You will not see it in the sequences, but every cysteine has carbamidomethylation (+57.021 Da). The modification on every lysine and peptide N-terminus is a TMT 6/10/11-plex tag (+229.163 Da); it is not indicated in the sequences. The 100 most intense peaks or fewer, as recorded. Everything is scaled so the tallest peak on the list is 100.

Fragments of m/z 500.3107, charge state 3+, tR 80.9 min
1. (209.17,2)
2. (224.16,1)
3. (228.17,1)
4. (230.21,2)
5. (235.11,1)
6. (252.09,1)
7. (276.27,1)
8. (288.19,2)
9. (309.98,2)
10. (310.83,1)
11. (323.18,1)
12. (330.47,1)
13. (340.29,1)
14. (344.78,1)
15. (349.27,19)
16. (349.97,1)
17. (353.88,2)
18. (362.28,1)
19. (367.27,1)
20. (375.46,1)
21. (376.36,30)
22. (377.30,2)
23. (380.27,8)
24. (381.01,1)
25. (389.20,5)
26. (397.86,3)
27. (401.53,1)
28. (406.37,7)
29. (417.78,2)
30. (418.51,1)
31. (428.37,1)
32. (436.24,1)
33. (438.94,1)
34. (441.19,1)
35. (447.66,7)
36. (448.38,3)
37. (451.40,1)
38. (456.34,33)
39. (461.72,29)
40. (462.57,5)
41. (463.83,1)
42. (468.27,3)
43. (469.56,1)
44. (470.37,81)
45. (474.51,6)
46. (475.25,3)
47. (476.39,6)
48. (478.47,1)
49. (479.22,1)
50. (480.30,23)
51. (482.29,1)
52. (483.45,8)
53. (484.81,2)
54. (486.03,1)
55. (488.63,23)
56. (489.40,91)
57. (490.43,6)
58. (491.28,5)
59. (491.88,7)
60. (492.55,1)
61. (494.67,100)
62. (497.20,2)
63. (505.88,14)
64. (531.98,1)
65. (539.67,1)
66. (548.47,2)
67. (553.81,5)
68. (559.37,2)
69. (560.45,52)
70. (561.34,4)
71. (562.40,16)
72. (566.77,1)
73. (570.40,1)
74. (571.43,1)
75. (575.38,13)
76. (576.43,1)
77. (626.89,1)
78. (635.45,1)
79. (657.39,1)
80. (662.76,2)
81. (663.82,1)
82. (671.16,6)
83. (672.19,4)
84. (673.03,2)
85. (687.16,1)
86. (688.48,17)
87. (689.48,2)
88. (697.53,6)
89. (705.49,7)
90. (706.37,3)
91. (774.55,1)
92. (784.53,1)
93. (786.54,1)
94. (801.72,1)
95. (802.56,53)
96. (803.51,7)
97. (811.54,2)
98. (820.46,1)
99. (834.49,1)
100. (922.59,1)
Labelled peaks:
349.27,y4++
376.36,y1
377.30,y1 iso1
406.37,y5++
461.72,b6-H2O++ or b6-NH3++
470.37,b6++
489.40,y2
490.43,y2 iso1
494.67,precursor-H2O+++
505.88,b7++
560.45,y3
561.34,y3 iso1
562.40,b8++
575.38,b3
576.43,b3 iso1
688.48,b4
689.48,b4 iso1
697.53,y4
802.56,b5
803.51,b5 iso1
Rank 1: TMLINHALK
Certainty: 0.99
Formula: C62[13C]8H121N15[15N]2O16S; Theoretical neutral mass: 1497.9107 Da; Bonds covered: 6 of 8; Organism: Homo sapiens

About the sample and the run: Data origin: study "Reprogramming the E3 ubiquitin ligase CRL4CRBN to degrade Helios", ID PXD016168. The sample was taken from Homo sapiens. Sample conditions: run type: fraction series; strain: Jurkat; material: cells; health: T-cell acute lymphoblastic leukemia cell line; time: 4 hours; tmt channels: vehicle (DMSO) x3, ALV1 1 µM, ALV2 1 µM; fraction: 14. Digestion was done with trypsin. Instrument: Orbitrap Fusion Lumos (fragmentation by CID). Fragment m/z values are accurate only to about 0.5.